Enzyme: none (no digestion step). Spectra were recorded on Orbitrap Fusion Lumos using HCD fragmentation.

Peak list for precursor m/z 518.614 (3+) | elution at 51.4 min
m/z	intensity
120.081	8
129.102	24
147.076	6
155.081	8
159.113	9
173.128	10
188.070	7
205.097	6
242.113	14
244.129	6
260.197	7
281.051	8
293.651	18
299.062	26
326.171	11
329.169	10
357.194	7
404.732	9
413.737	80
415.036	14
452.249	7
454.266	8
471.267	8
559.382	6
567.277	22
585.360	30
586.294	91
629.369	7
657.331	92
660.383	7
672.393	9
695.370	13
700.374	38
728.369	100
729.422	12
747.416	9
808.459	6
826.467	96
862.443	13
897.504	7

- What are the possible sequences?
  {"RVSQDAAPGSPLDKL": "very high"}

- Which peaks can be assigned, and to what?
  y_2 (260.197); y_5 (585.360); y_6 (672.393); y_8 (826.467); y_8(2+) (413.737); y_9 (897.504); b_4 (471.267); b_5 (586.294); b_5(2+) (293.651); b_6 (657.331); b_6(2+) (329.169); b_7 (728.369); y_8-18 (808.459); y_8-18(2+) (404.732); b_2-17(2+) (120.081); a_7 (700.374); PG internal (155.081); PGS internal (242.113); DK internal (244.129); PLD internal (326.171); PGSPL internal (452.249); PLDK internal (454.266); PGSPLD internal (567.277)